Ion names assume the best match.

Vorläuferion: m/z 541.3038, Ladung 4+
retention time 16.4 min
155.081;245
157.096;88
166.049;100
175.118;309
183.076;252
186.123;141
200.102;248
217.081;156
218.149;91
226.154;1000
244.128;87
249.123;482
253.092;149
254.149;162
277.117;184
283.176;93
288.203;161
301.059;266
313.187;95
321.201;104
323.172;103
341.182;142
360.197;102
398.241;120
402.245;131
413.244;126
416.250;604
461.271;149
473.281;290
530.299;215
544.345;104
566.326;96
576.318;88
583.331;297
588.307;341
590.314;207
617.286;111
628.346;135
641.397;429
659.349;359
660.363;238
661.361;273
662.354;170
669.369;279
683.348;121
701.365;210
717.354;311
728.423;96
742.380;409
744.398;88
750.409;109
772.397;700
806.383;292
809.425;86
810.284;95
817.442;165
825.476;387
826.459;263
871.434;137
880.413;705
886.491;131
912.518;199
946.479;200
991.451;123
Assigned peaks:
y2 +AK	218.15
y4 +PT	416.25
y5 +K	544.35
y6 +P	641.40
y6++	321.20
y7 +S	728.42
y8 +P	825.48
y8++	413.24
y9 +S	912.52
y12++ +PGV	583.33
b7	701.37
b8 +A	772.40
b12++	576.32
b14++ +VS	669.37
y4-H2O	398.24
b7-H2O	683.35
b14-H2O++	660.36
a8	744.40
internal GVS	244.13
internal PGV	254.15
internal GPK	283.18
internal SPK	313.19
internal PGVS	341.18
internal PKPGVS	566.33
internal PKPFSA	628.35
ID: SGPKPFSAPKPGVSPSPKPTAK 99%
Mods: none
Formula: C99H160N26O28
Theoretical neutral mass: 2161.1895 Da
Cleavages seen: 11 of 21
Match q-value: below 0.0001
Protein match: Adenylyl cyclase-associated protein (CAP1, A0A8C0YXX5)
Location: 295-316
Species: Canis lupus
Neutral mass: 2161.186 Da
Order not shown by the fragments: S1-S7, P9-K10, P11-G12, P19-T20, A21-K22
Likely also present: AQYEDIANR (2+, m/z 540.26): y1 175.12, b2 200.10, y3 360.20, y4 473.28, y5 588.31, y6 717.35, y7 880.41

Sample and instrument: Sampled organism(s): Canis lupus familiaris. Sample details: strain: MDCK; material: cells; genotype: FLAG-tagged ASK1 stable expression with tetracycline-inducible Scrib shRNA; extract: biotin switch, anti-FLAG immunoprecipitation of ASK1, trypsin digest. The proteins had been digested by trypsin. These spectra were measured on Q Exactive.